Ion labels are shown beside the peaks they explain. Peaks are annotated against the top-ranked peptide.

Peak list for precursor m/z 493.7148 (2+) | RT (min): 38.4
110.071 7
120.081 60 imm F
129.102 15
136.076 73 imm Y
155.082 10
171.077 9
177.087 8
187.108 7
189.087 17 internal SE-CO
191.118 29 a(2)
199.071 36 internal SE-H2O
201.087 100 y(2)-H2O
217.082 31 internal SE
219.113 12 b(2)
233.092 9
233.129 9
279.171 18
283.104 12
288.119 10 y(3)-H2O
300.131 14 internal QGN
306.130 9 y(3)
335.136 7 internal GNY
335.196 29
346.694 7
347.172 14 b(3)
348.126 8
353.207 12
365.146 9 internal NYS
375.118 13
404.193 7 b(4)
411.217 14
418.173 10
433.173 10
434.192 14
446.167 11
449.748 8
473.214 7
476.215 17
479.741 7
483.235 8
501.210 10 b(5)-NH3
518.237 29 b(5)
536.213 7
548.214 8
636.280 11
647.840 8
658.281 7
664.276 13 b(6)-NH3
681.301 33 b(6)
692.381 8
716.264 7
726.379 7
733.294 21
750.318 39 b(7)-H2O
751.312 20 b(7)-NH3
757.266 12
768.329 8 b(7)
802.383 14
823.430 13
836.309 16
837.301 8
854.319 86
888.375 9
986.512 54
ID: FAQGNYSEA, confident
Mods: none
Calculated mass: 985.4141 Da
Precursor error: +0.9 ppm
Intensity explained: 50%
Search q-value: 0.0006
From protein: Clathrin heavy chain 1 (CLTC, Q00610)
Organism: Homo sapiens
Observed mass: 985.415 Da
Residues whose order the peaks leave open: F1-A2, E8-A9

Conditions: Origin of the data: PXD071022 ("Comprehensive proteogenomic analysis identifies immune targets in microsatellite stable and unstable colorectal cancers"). Derived from Homo sapiens. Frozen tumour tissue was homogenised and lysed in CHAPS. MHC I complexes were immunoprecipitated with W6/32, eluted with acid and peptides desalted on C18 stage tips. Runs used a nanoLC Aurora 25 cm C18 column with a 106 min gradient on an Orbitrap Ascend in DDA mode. Conditions of this sample: material: primary tumor tissue (colon); clinical group: colorectal adenocarcinoma; extract: HLA class I peptides (W6/32 immunoprecipitation). No protease digestion was performed before the peptides were measured. The mass spectrometer was Orbitrap Ascend.